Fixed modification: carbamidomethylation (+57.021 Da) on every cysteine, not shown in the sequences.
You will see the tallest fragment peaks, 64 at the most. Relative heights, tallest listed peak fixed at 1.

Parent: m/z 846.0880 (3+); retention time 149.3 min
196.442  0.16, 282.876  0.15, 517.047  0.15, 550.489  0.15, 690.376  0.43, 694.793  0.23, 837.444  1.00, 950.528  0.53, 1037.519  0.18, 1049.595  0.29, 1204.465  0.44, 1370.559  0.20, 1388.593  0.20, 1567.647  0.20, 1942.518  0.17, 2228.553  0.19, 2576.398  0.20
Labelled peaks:
y6: 690.376
y7 +F: 837.444
y8 +L: 950.528
y9 +V: 1049.595
b12: 1204.465
b14-H2O: 1370.559
Top hit: VGDDAEDQTASDLAVVLFETATLR
P(correct): 0.90
PTMs: none
Molecular formula: C108H174N28O42
Monoisotopic mass: 2535.2340 Da
Precursor mass error: +3.2 ppm
Bonds covered: 5 of 23
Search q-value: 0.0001
Precursor neutral mass: 2535.242 Da
Stretches of unproven order: V1-D12, L13-V15, E19-R24

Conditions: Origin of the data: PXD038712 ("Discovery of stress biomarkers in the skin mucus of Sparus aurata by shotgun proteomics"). Derived from Sparus aurata. Proteolytic enzyme: trypsin. Run on Q Exactive.